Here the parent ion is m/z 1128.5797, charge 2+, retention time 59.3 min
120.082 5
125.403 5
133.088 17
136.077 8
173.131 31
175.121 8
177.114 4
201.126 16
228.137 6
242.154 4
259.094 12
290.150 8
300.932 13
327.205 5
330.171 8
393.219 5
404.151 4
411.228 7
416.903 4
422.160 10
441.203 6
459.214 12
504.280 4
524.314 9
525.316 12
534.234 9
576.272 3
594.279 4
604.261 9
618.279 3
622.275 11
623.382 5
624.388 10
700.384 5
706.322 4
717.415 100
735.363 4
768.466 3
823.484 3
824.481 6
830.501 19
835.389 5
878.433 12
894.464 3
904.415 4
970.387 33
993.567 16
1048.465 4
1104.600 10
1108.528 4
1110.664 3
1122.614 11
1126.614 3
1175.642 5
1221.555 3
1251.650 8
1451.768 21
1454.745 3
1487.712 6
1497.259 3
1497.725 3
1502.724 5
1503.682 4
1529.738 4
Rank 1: NIVAEQVGAGAVVFHDLMN(deam)DR
Confidence in the match: weak, 45%
Lower-ranked matches: something else - weak, 55%
Precursor neutral mass: 2255.145 Da
Ions assigned: {"120.082": "imm F", "175.121": "y1+", "228.137": "b2+", "290.150": "y2+", "327.205": "b3+", "1048.465": "y8+", "1502.724": "y14+"}

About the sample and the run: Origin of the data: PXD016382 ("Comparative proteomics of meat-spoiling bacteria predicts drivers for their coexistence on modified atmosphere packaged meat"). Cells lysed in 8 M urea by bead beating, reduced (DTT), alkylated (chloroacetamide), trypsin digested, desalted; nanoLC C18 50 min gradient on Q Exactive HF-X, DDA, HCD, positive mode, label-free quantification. Experimental condition: material: bacterial cells; medium: meat simulation medium; time: exponential growth phase. Digestion was done with trypsin. Precursors were fragmented using HCD; instrument: Q Exactive HF-X.